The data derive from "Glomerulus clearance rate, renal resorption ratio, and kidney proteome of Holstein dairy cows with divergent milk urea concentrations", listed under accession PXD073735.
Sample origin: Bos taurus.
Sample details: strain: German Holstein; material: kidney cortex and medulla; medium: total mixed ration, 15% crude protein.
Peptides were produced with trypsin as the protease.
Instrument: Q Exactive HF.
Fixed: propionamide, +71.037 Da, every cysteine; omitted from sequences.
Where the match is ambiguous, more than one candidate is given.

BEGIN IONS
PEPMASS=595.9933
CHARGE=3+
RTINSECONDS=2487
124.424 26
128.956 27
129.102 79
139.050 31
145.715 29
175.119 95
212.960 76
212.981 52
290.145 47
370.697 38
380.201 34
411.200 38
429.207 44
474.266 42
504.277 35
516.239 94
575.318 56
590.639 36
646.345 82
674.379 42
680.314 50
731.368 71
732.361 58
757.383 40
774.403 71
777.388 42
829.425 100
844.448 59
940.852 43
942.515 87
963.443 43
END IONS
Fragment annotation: 175.119 (y1 +R) | 290.145 (y2 +D) | 516.239 (y4 +PE) | 731.368 (y6 +SK) | 844.448 (y7 +L) | 829.425 (b8) | 942.515 (b9 +I) | 370.697 (b7-H2O 2+)
Peptide call: RLCAATAAILSKPEDR
Conf.: 0.90
Formula: C75H132N24O24S
Calculated monoisotopic mass: 1784.9567 Da
Cleavages seen: 6 of 15
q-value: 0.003
Precursor neutral mass: 1784.958 Da
Residues the ladder does not order: R1-A8, S11-K12, P13-E14